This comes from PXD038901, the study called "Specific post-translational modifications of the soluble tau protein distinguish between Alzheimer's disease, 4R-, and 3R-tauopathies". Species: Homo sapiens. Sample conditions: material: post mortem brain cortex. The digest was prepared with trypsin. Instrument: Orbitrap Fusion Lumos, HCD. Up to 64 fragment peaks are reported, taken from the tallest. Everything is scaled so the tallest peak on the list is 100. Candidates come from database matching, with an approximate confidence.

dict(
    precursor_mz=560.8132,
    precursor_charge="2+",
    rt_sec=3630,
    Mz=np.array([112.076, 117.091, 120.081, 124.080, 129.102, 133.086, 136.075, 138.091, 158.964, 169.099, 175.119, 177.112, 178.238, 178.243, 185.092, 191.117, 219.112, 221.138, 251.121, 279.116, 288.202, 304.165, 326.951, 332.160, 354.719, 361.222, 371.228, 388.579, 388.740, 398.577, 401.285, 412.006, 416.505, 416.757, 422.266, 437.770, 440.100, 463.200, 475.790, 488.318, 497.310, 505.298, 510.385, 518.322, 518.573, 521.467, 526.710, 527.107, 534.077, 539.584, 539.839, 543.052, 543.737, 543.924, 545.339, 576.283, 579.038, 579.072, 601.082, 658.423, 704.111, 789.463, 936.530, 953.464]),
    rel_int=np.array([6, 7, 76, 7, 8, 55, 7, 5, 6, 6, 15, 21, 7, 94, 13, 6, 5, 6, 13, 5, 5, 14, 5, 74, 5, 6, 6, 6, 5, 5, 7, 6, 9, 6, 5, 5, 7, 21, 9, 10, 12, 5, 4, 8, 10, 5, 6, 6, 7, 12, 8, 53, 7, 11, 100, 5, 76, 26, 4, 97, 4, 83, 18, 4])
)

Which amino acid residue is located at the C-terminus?
Arginine, symbol R.

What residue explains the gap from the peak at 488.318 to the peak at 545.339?
The difference is 57.021, which corresponds to glycine (G), residue mass 57.021.

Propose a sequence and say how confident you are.
(ac)-AAFMLGSLLR
ID confidence: 99%
Also possible: nothing close

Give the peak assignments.
545.339 [y5], 658.423 [y6], 789.463 [y7], 120.081 [Imm-F], 332.160 [b3], 463.200 [b4], 936.530 [y8], 175.119 [y1], 304.165 [a3], 251.121 [int(FM-CO)], 185.092 [b2], 488.318 [y4], 401.285 [y3], 191.117 [int(AF-CO)], 371.228 [int(LGSL)], 279.116 [int(FM)], 576.283 [b5], 288.202 [y2], 219.112 [int(AF)]

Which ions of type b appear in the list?
b2, b3, b4 and b5.